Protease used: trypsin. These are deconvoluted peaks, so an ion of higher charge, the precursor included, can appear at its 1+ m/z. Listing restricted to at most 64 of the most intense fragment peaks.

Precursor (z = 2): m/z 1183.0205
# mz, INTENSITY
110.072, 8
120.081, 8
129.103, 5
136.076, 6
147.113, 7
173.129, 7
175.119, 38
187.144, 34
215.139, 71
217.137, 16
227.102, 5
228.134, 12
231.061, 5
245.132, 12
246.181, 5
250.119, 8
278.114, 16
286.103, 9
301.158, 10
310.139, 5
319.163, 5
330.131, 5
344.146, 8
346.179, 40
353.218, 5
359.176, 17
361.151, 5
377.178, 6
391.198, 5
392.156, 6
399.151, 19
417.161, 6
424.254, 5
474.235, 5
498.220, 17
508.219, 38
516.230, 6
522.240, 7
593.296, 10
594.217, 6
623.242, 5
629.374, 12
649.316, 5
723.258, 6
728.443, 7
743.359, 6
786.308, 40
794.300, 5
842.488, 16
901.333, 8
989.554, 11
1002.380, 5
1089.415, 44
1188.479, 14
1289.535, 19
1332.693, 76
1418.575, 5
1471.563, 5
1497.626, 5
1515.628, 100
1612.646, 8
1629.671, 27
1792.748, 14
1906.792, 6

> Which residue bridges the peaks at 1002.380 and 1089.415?
They sit 87.035 apart, and that matches serine (S) (residue mass 87.032).

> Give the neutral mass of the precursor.
Result 2364.026 Da; calc: (m/z − 1.00728) × 2.

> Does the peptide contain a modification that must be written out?
No, there is none to report.

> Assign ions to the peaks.
136.076 is Imm-Y, 175.119 is y1+, 187.144 is a2+, 215.139 is b2+, 217.137 is int IM-CO, 227.102 is int PE, 228.134 is int IN, 245.132 is int IM, 250.119 is int NY-CO, 278.114 is int NY, 346.179 is b3+, 359.176 is int MIN, 377.178 is y3+, 391.198 is int INY, 392.156 is int NYN, 508.219 is y4+, 522.240 is int MINY, 623.242 is y5+, 786.308 is y6+, 901.333 is y7+, 1002.380 is y8+, 1089.415 is y9+, 1188.479 is y10+, 1289.535 is y11+, 1418.575 is y12+, 1497.626 is y13-H2O+, 1515.628 is y13+, 1612.646 is y14-NH3+, 1629.671 is y14+, 1792.748 is y15+, 1906.792 is y16+

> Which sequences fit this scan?
#1 TIMINYNPETVSTDYDMSDR | 99%

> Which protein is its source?
Beta-galactosidase (SFRICE_014378, A0A2H1WN59, Spodoptera frugiperda), residues 1676 to 1695; number of other genes with the same peptide: 2.

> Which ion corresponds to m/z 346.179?
It is b3+ at m/z 346.179: the first 3 residues (TIM), charge 1+.

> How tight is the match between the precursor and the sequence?
m/z (calc) = 1183.0198; error = +0.6 ppm.